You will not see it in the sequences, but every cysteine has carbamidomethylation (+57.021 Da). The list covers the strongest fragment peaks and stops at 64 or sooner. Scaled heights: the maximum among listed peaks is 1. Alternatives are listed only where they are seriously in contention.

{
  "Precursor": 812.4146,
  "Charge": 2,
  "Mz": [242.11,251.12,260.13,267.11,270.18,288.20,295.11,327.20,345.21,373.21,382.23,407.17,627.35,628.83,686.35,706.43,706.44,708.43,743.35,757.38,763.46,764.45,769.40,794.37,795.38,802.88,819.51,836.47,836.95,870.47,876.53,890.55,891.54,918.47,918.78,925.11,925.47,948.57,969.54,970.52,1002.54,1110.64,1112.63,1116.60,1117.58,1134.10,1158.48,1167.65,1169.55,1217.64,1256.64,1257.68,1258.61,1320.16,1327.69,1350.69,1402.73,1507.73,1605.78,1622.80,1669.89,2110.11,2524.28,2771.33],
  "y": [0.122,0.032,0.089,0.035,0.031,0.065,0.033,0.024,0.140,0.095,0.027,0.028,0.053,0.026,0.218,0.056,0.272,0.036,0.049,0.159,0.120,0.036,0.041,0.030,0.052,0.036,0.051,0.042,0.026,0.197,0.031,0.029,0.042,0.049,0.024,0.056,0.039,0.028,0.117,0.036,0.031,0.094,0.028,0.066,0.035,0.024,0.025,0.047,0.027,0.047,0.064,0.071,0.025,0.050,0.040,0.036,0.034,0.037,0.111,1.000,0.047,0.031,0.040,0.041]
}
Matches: {"FMQTFVLAPGEDIR": "near certain"}
Mods: none
Theoretical neutral mass: 1622.8127 Da
Precursor error: +1.2 ppm
Share of listed intensity explained: 20%
Bond coverage: 7 of 13
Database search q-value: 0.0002
Taxon: Nematostella vectensis
Observed mass: 1622.815 Da
Order taken from the database: F1-Q3, P9-D12, I13-R14
Peaks accounted for: {"288.20": "y2", "686.35": "y6", "757.38": "y7", "870.47": "y8", "969.54": "y9", "1116.60": "y10", "1217.64": "y11", "407.17": "b3", "1327.69": "y12-H2O", "251.12": "a2"}

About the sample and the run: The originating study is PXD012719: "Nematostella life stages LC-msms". Biological source: Nematostella vectensis. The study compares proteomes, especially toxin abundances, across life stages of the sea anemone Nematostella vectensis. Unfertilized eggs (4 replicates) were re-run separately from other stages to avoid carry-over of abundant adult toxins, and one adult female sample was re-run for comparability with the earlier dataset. Peptides were produced with trypsin as the protease. The mass spectrometer used for acquisition was Q Exactive. The software merged each recognised isotope cluster into one peak at charge 1.